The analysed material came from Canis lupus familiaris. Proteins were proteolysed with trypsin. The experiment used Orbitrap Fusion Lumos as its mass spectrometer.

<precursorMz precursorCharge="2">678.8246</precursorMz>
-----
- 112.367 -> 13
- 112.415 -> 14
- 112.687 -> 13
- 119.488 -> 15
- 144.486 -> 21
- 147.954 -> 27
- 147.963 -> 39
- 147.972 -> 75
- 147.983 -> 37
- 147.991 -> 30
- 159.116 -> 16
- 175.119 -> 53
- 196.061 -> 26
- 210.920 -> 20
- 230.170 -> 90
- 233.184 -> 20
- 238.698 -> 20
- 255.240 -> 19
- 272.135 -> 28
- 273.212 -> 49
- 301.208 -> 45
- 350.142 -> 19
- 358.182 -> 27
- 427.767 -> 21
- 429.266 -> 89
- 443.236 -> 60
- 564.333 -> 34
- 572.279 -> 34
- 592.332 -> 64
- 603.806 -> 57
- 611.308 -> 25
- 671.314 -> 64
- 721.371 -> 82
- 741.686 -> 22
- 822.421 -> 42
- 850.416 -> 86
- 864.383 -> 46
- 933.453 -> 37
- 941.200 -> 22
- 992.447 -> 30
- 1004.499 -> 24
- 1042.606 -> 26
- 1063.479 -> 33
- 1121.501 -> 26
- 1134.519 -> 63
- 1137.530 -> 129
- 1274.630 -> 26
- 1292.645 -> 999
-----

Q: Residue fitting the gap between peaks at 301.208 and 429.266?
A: They sit 128.058 apart, and that matches glutamine (Q) (residue mass 128.059).

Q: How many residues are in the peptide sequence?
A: It contains 9 residues.

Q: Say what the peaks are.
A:
175.119  y1 +R
301.208  b1 +(+229.16)-A
429.266  b2 +Q
592.332  b3 +Y
721.371  b4 +E
850.416  b5 +E
272.135  y2-NH3
443.236  y4-CH4SO
572.279  y5-CH4SO
864.383  y7-CH4SO
992.447  y8-CH4SO
933.453  b6-CH4SO
273.212  a1
564.333  a3
822.421  a5
230.170  whole tag

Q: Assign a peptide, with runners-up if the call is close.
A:
- (+229.16)-AQYEEM(+15.99)ANR	near certain, 99%

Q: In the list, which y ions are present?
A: y1.

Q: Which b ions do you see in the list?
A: b1, b2, b3, b4 and b5.

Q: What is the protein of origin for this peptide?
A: Keratin, type II cytoskeletal 7 (KRT86, A0A8I3PV96), residues 266 to 274.